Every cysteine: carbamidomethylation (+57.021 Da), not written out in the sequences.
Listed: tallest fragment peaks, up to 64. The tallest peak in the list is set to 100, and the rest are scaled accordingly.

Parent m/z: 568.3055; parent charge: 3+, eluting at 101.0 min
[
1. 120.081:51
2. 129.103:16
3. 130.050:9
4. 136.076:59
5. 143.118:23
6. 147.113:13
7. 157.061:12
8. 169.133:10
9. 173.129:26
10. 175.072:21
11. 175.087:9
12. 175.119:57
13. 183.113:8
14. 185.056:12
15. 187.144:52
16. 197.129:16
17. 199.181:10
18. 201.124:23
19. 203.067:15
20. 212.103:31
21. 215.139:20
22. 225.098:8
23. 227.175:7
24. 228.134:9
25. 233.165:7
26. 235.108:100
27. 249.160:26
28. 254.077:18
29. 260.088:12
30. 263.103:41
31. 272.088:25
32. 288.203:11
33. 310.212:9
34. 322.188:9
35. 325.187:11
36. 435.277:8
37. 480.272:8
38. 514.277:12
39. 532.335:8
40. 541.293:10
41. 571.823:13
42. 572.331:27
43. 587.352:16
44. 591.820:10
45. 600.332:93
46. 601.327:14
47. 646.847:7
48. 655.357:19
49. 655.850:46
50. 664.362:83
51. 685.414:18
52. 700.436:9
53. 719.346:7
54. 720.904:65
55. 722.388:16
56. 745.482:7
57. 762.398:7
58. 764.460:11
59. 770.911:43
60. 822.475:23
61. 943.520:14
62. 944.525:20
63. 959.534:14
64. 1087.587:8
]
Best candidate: DFIQGPVREELMLR (near certain)
Modified residues: none
Chemical formula: C75H123N21O22S
Error: +4.4 ppm
Explained intensity: 44%
Bond coverage: 6 of 13
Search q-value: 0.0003
From protein: tRNA (guanine(37)-N(1))-methyltransferase (Trmt5, Q9D0C4)
Protein's organism: Mus musculus
Order taken from the database: D1-F2, P6-M12
Explained peaks:
235.108 → a2
600.332 → y10^2+
664.362 → y11^2+
720.904 → y12^2+
175.119 → y1
120.081 → Imm-F
655.850 → y11-NH3^2+
263.103 → b2
655.357 → y11-H2O^2+
197.129 → int. PV
571.823 → y9^2+
288.203 → y2
591.820 → y10-NH3^2+
169.133 → int. PV-CO
322.188 → y5-H2O^2+

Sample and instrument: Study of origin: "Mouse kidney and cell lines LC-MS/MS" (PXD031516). The sample derives from Mus musculus. Recorded for this sample: genotype: wild type. Enzyme: trypsin. Peptide fragmentation: HCD.